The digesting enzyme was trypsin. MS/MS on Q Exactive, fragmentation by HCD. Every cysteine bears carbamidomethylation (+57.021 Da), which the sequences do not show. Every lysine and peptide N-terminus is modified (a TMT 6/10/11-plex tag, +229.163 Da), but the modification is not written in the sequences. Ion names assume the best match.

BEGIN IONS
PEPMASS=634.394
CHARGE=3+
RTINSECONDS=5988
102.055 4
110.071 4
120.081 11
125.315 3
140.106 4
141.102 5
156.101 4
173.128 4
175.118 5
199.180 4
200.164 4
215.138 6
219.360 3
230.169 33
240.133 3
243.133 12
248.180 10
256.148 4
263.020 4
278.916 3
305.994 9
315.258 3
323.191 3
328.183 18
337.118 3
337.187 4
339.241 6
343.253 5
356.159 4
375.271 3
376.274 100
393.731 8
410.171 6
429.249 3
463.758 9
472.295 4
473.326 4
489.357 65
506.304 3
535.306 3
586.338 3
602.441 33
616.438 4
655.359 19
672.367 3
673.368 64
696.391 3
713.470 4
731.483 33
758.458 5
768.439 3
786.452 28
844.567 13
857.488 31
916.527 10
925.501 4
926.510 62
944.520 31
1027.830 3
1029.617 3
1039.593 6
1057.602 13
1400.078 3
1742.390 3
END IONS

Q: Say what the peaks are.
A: 376.27 is y1+; 489.36 is y2+; 602.44 is y3+; 731.48 is y4+; 844.57 is y5+; 343.25 is b1+; 472.30 is b2+; 586.34 is b3+; 673.37 is b4+; 786.45 is b5+; 857.49 is b6+; 944.52 is b7+; 1057.60 is b8+; 713.47 is y4-H2O+; 655.36 is b4-H2O+; 768.44 is b5-H2O+; 926.51 is b7-H2O+; 1039.59 is b8-H2O+; 315.26 is a1+; 758.46 is a5+; 916.53 is a7+; 215.14 is int. LE-CO; 243.13 is int. LE; 102.06 is immonium E; 230.17 is tag ion

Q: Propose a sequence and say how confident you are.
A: IENSLASLLELLK, near certain